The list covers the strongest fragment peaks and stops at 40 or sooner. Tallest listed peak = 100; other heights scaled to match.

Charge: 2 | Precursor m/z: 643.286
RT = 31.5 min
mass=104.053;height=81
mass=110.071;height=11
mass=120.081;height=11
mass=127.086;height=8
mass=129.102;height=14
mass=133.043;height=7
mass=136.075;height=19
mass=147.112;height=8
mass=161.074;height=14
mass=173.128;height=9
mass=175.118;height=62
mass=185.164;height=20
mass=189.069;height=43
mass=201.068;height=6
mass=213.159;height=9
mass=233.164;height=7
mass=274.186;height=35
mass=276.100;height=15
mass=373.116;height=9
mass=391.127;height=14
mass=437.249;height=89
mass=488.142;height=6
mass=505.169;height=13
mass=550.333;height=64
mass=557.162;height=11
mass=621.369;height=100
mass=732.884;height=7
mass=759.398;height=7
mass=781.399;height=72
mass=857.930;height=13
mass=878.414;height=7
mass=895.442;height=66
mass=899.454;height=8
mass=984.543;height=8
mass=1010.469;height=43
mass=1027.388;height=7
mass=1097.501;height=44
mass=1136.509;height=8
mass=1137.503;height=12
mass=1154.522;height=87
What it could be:
1. MGSDNC[+57.0215]ALYVR: 0.99
Monoisotopic mass: 1284.5591 Da; Matched intensity: 85%; Cleavages seen: 10 of 10; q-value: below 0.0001; Observed mass: 1284.557 Da
Peaks accounted for: 104.05: imm. M, 133.04: imm. C(cam), 136.08: imm. Y, 161.07: a(2), 175.12: y(1), 189.07: b(2), 274.19: y(2), 276.10: b(3), 373.12: b(4)-H2O, 391.13: b(4), 437.25: y(3), 488.14: b(5)-NH3, 505.17: b(5), 550.33: y(4), 621.37: y(5), 781.40: y(6), 878.41: y(7)-NH3, 895.44: y(7), 1010.47: y(8), 1097.50: y(9), 1136.51: y(10)-H2O, 1137.50: y(10)-NH3, 1154.52: y(10)

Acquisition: In terms of species, the sample is from Actinia fragacea. Sample conditions: material: nematocysts; extract: SDT buffer protein extract, trypsin digest. Protein cleavage by trypsin. Data were collected on Q Exactive HF.